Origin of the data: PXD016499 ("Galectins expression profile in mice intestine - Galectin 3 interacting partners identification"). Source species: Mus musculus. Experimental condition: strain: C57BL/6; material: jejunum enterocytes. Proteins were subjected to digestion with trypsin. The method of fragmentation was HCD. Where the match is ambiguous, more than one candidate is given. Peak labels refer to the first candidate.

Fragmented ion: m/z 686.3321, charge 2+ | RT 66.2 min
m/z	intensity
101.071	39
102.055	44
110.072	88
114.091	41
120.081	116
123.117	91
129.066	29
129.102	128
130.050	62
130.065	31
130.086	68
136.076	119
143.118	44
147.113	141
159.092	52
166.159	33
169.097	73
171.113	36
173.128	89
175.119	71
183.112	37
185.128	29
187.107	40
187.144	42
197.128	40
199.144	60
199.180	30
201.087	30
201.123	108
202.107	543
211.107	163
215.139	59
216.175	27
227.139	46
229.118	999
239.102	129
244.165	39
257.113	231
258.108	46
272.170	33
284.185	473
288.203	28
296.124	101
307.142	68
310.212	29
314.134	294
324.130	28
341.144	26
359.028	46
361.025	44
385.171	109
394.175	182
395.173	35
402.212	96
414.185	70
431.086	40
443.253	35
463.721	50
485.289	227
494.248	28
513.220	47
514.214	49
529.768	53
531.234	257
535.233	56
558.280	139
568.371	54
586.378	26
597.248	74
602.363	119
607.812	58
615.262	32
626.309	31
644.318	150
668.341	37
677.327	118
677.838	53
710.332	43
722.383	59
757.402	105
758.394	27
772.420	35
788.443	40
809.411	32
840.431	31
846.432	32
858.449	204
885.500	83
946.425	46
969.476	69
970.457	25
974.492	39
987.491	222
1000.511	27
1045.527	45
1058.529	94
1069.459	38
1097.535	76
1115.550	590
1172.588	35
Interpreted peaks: y1 (147.113) | y2 (307.142) | y3 (394.175) | y4 (531.234) | y5 (644.318) | y6 (757.402) | y7 (858.449) | y8 (987.491) | y8 2+ (494.248) | y9 (1058.529) | y9 2+ (529.768) | y10 (1115.550) | y10 2+ (558.280) | y11 2+ (607.812) | b2 (257.113) | b3 (314.134) | b4 (385.171) | b5 (514.214) | b6 (615.262) | y1-H2O (129.102) | y1-NH3 (130.086) | y4-H2O (513.220) | y5-H2O (626.309) | y7-H2O (840.431) | y8-H2O (969.476) | y8-NH3 (970.457) | y10-H2O (1097.535) | b2-H2O (239.102) | b3-H2O (296.124) | b6-H2O (597.248) | b7-H2O (710.332) | a1 (130.050) | a2 (229.118) | p-H2O 2+ (677.327) | internal GA-CO (101.071) | internal GA (129.066) | internal TL-CO (187.144) | internal TL-H2O (197.128) | internal AE (201.087) | internal TL (215.139) | internal GAE (258.108) | imm(E) (102.055) | imm(H) (110.072)
Peptide: [Acetyl]-DVGAETLLHSC[Carbamidomethyl]K
ID confidence: 80%